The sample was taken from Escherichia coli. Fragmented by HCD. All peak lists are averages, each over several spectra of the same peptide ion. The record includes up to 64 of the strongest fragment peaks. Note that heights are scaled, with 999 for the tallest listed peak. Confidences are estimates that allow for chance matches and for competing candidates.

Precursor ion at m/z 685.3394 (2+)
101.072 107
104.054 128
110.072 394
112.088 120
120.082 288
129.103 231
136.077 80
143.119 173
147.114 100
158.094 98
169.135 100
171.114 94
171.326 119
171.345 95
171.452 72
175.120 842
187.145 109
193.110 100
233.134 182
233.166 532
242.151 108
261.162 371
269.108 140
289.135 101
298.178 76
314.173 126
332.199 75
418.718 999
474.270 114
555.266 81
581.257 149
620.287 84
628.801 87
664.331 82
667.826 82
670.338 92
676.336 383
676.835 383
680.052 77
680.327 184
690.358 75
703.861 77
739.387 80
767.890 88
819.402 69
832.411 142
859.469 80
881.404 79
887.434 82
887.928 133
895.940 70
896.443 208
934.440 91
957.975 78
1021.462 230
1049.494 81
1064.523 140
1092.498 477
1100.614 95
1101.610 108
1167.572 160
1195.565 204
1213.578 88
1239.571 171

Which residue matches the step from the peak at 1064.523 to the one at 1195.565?
The residue matching the gap of 131.042 is methionine (M), residue mass 131.040.

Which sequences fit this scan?
1) IFASDRVSGMMR (0.99)

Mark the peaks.
418.718: y7²⁺
175.120: y1
233.166: a2
1092.498: y10-NH3
676.835: precursor-NH3²⁺
676.336: precursor-H2O²⁺
261.162: b2
120.082: immonium F
1021.462: y9-NH3
1195.565: b11
680.327: y6
1239.571: y11-NH3
1167.572: a11
581.257: y5
1064.523: b10
104.054: immonium M
112.088: immonium R-NH3
289.135: y2-NH3
158.094: y1-NH3
628.801: y11²⁺
620.287: y11-NH3²⁺
555.266: y10²⁺
332.199: b3
690.358: b6
819.402: y7-NH3

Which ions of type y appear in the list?
y1, y5, y6, y7, y10 and y11.